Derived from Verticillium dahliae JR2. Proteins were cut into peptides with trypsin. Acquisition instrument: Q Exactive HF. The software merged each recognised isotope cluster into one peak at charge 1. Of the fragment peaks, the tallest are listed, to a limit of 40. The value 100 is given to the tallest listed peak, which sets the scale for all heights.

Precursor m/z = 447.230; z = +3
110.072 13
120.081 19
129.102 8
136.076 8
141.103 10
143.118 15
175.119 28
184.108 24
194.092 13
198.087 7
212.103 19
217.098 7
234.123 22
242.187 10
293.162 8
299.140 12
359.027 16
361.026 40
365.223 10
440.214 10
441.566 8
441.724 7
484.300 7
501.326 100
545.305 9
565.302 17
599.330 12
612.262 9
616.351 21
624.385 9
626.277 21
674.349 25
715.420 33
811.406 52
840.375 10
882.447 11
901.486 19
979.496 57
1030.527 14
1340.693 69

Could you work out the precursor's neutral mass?
1338.668 Da, the result of (m/z minus 1.00728) times 3.

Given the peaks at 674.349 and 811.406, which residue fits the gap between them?
The difference is 137.057, which corresponds to histidine (H), residue mass 137.059.

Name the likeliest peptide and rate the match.
NFVPAHEQIER (99%)

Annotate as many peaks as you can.
110.072 → H immonium
120.081 → F immonium
175.119 → y1
234.123 → a2
441.724 → y7++
545.305 → y4
674.349 → y5
811.406 → y6
882.447 → y7
979.496 → y8

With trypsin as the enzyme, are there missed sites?
The peptide contains none.

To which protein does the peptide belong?
Formate dehydrogenase (BJF96_g1329, A0AA44WQ41), residues 138 to 148; number of other genes with the same peptide: 1.